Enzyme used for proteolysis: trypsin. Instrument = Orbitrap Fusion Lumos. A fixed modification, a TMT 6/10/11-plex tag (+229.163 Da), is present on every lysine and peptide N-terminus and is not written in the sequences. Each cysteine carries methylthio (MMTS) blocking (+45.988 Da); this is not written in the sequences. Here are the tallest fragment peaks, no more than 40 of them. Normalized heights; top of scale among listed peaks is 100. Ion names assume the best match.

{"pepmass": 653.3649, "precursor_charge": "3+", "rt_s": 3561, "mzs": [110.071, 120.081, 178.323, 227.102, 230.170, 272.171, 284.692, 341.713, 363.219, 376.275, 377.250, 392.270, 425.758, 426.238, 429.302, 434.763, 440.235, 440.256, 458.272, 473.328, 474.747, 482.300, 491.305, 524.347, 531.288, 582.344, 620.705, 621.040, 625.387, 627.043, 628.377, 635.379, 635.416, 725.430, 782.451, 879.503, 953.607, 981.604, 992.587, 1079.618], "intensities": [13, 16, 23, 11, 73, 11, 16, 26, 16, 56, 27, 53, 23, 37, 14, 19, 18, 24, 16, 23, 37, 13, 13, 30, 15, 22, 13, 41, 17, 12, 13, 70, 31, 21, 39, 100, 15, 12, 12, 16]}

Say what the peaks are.
272.171 [y_2 +PR], 458.272 [y_4 +SV], 628.377 [y_6 +GL], 725.430 [y_7 +P], 363.219 [y_7(2+)], 782.451 [y_8 +G], 879.503 [y_9 +P], 440.256 [y_9(2+)], 992.587 [y_10 +L], 1079.618 [y_11 +S], 440.235 [b_5(2+)], 284.692 [b_3-H3PO4(2+)], 341.713 [b_4-H3PO4(2+)], 434.763 [b_6-H3PO4(2+)], 474.747 [b_6-H2O(2+)], 981.604 [b_7-H3PO4], 491.305 [b_7-H3PO4(2+)], 531.288 [b_7-H2O(2+)], 620.705 [precursor-H3PO4(3+)], 230.170 [cleaved tag]

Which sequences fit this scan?
RLS(+79.97)NVSLPGPGLSVPR - very high

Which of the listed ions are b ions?
b5.

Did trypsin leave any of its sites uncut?
After R1; 1 in total.

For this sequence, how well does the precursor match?
Calculation gives m/z 653.3644, hence an error of +0.8 ppm.

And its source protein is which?
Serine/threonine-protein kinase D3 (Prkd3, Q8K1Y2), residues 211 to 226.